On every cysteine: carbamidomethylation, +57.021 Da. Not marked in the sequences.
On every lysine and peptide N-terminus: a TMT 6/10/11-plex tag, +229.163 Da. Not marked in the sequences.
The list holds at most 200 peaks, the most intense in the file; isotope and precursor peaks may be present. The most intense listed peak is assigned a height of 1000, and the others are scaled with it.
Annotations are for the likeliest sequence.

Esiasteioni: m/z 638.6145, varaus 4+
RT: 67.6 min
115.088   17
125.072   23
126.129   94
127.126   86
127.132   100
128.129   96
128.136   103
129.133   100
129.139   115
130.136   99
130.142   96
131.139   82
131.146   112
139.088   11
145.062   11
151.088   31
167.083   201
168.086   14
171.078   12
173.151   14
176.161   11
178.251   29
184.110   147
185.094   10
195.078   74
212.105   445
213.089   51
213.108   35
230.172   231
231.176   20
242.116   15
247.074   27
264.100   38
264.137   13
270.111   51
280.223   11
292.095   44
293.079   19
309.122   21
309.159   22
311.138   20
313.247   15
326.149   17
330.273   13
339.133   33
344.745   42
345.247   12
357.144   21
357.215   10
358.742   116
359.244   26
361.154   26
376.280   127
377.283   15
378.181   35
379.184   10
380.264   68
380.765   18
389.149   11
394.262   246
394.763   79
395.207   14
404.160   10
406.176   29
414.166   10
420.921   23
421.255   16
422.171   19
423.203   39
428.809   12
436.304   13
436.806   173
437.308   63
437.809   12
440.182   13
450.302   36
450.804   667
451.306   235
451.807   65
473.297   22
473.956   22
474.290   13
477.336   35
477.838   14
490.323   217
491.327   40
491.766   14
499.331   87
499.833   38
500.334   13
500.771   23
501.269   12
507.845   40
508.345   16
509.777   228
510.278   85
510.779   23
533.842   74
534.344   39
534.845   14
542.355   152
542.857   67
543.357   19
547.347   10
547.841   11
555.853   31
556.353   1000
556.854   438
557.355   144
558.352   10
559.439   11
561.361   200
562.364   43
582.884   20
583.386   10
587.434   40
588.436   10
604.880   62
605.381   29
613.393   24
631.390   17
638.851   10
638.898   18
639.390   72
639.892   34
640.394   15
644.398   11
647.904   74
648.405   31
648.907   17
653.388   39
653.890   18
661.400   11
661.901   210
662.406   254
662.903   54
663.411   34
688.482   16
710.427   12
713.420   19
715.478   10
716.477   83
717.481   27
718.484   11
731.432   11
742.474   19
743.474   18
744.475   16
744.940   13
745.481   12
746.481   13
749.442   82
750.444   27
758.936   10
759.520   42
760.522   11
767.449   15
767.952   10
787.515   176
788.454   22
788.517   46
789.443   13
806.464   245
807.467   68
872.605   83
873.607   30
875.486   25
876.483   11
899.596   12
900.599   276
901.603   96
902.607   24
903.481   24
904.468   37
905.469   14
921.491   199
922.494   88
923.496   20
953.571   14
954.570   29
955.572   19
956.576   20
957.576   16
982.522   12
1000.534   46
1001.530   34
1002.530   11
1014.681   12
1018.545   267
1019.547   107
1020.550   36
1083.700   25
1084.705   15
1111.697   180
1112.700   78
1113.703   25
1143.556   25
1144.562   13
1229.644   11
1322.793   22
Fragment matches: 376.280 y1 +K, 490.323 y2 +N, 561.361 y3 +A, 662.406 y4 +T, 749.442 y5 +S, 806.464 y6 +G, 921.491 y7 +N[Deamidated], 1018.545 y8 +P, 509.777 y8(2+), 1229.644 y10 +PN, 587.434 b1 +K, 716.477 b2 +E, 358.742 b2(2+), 787.515 b3 +A, 394.262 b3(2+), 900.599 b4 +L, 450.804 b4(2+), 499.331 b5(2+) +P, 1111.697 b6 +N, 556.353 b6(2+), 604.880 b7(2+) +P, 1322.793 b8 +N, 661.901 b8(2+), 710.427 b9(2+) +P, 767.449 b10(2+) +N, 473.297 y2-NH3, 644.398 y4-H2O, 731.432 y5-H2O, 788.454 y6-H2O, 789.443 y6-NH3, 903.481 y7-H2O, 904.468 y7-NH3, 1000.534 y8-H2O, 500.771 y8-H2O(2+), 547.347 b6-H2O(2+), 547.841 b6-NH3(2+), 653.388 b8-NH3(2+), 758.936 b10-NH3(2+), 559.439 a1, 688.482 a2, 759.520 a3, 872.605 a4, 1083.700 a6, 145.062 internal GS, 184.110 internal PN-CO, 185.094 internal PN[Deamidated]-CO, 212.105 internal PN, 213.089 internal PN[Deamidated], 270.111 internal PN[Deamidated]G, 309.159 internal PNP, 326.149 internal NPN, 357.144 internal PN[Deamidated]GS, 423.203 internal PNPN, 230.172 cleaved tag, 126.129 reporter, 127.126 reporter, 127.132 reporter, 128.129 reporter, 128.136 reporter, 129.133 reporter, 129.139 reporter, 130.136 reporter, 130.142 reporter, 131.139 reporter, 131.146 reporter, 213.108 internal PN 13C, 231.176 cleaved tag 13C, 359.244 b2(2+) 13C, 377.283 y1 13C, 394.763 b3(2+) 13C, 451.306 b4(2+) 13C, 451.807 b4(2+) 13C2, 491.327 y2 13C, 499.833 b5(2+) 13C, 500.334 b5(2+) 13C2, 501.269 y8-H2O(2+) 13C, 510.278 y8(2+) 13C, 510.779 y8(2+) 13C2, 556.854 b6(2+) 13C, 557.355 b6(2+) 13C2, 562.364 y3 13C, 588.436 b1 13C, 605.381 b7(2+) 13C, 653.890 b8-NH3(2+) 13C, 663.411 y4 13C, 717.481 b2 13C, 718.484 b2 13C2, 750.444 y5 13C, 760.522 a3 13C, 767.952 b10(2+) 13C, 788.517 b3 13C, 807.467 y6 13C, 873.607 a4 13C, 901.603 b4 13C, 902.607 b4 13C2, 905.469 y7-NH3 13C, 922.494 y7 13C, 923.496 y7 13C2, 1001.530 y8-H2O 13C, 1002.530 y8-H2O 13C2, 1019.547 y8 13C, 1020.550 y8 13C2, 1084.705 a6 13C, 1112.700 b6 13C, 1113.703 b6 13C2
Best candidate: KEALPNPNPNPN[Deamidated]GSTANK - 99%
Modified residues: deamidation on N12 | Formula: C102[13C]12H186N27[15N]3O35 | Share of listed intensity explained: 79% | Bonds covered: 17 of 17 | From protein: Polyribonucleotide nucleotidyltransferase (pnp, B8FR00) | Location: 701-718 | Species: Desulfitobacterium hafniense | Neutral mass: 2550.429 Da

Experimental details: This one is from Desulfitobacterium hafniense DCB-2. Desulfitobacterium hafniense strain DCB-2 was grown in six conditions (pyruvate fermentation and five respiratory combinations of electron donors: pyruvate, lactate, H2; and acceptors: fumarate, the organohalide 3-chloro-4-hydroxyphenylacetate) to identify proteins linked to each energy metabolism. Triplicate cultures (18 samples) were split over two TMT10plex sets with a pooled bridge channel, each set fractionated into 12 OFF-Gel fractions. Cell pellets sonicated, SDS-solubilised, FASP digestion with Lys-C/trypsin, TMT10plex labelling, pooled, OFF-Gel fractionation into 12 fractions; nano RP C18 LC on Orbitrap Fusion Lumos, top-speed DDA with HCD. Proteolysis: trypsin. Acquisition: HCD on Orbitrap Fusion Lumos.